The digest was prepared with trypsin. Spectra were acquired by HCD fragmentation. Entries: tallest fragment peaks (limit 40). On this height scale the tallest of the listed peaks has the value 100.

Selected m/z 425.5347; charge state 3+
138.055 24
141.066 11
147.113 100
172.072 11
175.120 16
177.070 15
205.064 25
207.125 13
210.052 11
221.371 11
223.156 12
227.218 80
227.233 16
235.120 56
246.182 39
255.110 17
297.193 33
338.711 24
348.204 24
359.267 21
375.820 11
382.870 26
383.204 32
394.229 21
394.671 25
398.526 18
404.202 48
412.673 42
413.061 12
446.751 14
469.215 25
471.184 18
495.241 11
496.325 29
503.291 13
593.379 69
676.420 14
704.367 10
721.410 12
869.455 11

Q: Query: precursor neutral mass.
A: From (m/z − 1.00728) × 3 we get 1273.582 Da.

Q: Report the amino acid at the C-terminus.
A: K, lysine.

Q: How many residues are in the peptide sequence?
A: It contains 11 residues.

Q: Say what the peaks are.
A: 147.113 is y1+ | 246.182 is y2+ | 359.267 is y3+ | 496.325 is y4+ | 593.379 is y5+ | 297.193 is y5++ | 869.455 is y7+ | 205.064 is b2+ | 676.420 is y6-CH4SO+ | 141.066 is b2-CH4SO+ | 255.110 is b3-CH4SO+ | 471.184 is b5-CH4SO+ | 177.070 is a2+ | 404.202 is prec-CH4SO+++ | 348.204 is int. PHI | 495.241 is int. M[Oxidation]PHI

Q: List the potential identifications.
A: M[Oxidation]GNSEM[Oxidation]PHIVK, very strong

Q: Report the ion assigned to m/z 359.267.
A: That peak, m/z 359.267, is y3+: the last 3 residues (IVK), charge 1+.

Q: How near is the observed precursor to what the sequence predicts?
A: The m/z calculates to 425.5338, so the error is +2.2 ppm.

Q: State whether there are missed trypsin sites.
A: None.